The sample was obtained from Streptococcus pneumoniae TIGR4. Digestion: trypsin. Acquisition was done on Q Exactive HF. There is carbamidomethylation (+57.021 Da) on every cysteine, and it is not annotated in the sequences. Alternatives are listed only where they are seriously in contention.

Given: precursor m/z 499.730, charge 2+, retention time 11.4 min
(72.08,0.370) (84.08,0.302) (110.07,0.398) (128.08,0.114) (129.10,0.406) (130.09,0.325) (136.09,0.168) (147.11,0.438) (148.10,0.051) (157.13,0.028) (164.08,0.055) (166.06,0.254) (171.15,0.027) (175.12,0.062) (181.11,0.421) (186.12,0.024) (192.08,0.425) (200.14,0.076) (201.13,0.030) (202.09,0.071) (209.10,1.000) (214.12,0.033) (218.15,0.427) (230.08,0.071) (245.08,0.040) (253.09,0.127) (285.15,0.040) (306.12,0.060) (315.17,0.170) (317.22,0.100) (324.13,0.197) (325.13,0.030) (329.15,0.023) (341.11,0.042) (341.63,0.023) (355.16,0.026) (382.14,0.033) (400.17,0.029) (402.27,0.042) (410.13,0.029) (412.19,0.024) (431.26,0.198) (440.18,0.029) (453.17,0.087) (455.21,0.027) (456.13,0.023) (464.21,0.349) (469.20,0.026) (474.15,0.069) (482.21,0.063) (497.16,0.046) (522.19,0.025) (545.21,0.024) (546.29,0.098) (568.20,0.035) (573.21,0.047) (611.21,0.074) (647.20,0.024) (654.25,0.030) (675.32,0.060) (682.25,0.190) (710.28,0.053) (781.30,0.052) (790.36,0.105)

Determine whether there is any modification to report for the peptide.
The answer is yes: deamidation on N5.

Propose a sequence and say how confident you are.
AHDEN[+0.9840]NVAK 98%

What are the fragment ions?
72.08 → imm. V
84.08 → imm. K-NH3
110.07 → imm. H
129.10 → y1-H2O
130.09 → y1-NH3
147.11 → y1
181.11 → a2
186.12 → internal NV-CO
200.14 → y2-H2O
201.13 → y2-NH3
209.10 → b2
214.12 → internal NV
218.15 → y2
230.08 → internal N[+0.9840]N
245.08 → internal DE
253.09 → internal HD
285.15 → internal NVA
306.12 → b3-H2O
317.22 → y3
324.13 → b3
329.15 → internal N[+0.9840]NV
341.63 → b6^2
431.26 → y4
453.17 → b4
455.21 → y8-H2O^2
464.21 → y8^2
474.15 → internal DEN[+0.9840]N
497.16 → internal HDEN[+0.9840]
546.29 → y5
568.20 → b5
675.32 → y6
682.25 → b6
781.30 → b7
790.36 → y7

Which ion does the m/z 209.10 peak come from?
m/z 209.10 is identified as b2, representing the first 2 residues (AH), charge 1+.